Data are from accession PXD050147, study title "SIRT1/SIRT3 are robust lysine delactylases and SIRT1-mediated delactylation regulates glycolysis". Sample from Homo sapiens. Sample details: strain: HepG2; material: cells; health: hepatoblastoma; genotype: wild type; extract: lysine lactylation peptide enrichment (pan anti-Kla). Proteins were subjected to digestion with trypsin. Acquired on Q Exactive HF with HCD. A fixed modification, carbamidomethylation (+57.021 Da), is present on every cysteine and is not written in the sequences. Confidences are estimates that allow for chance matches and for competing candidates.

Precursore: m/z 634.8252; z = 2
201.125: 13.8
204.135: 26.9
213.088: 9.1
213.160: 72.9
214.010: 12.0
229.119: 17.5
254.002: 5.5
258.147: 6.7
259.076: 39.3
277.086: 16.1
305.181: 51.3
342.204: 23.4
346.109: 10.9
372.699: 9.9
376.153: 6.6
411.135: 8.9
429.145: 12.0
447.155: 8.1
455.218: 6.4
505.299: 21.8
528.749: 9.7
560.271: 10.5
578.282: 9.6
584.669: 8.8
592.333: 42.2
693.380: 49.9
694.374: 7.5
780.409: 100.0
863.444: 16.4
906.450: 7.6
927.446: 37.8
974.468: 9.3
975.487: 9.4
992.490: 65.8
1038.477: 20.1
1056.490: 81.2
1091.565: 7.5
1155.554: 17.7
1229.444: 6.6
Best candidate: IVEM[+15.9949]STSK[+72.0211]TGK (confidence 90%)
Molecular formula: C52H93N13O21S
Mass error: +2.3 ppm
Share of listed intensity explained: 84%
Observed mass: 1267.636 Da
Residues the ladder does not order: G10-K11
Annotation:
201.125: 13.8 int VE-CO
204.135: 26.9 y2
213.088: 9.1 ?
213.160: 72.9 b2
214.010: 12.0 ?
229.119: 17.5 int VE
254.002: 5.5 ?
258.147: 6.7 ?
259.076: 39.3 int EM[+15.9949]-H2O
277.086: 16.1 int EM[+15.9949]
305.181: 51.3 y3
342.204: 23.4 b3
346.109: 10.9 ?
372.699: 9.9 ?
376.153: 6.6 int VEM[+15.9949]
411.135: 8.9 ?
429.145: 12.0 ?
447.155: 8.1 ?
455.218: 6.4 y8-H2O(2+)
505.299: 21.8 y4
528.749: 9.7 y9(2+)
560.271: 10.5 ?
578.282: 9.6 y10(2+)
584.669: 8.8 ?
592.333: 42.2 y5
693.380: 49.9 y6
694.374: 7.5 ?
780.409: 100.0 y7
863.444: 16.4 y8-CH4SO
906.450: 7.6 ?
927.446: 37.8 y8
974.468: 9.3 ?
975.487: 9.4 ?
992.490: 65.8 y9-CH4SO
1038.477: 20.1 y9-H2O
1056.490: 81.2 y9
1091.565: 7.5 y10-CH4SO
1155.554: 17.7 y10
1229.444: 6.6 ?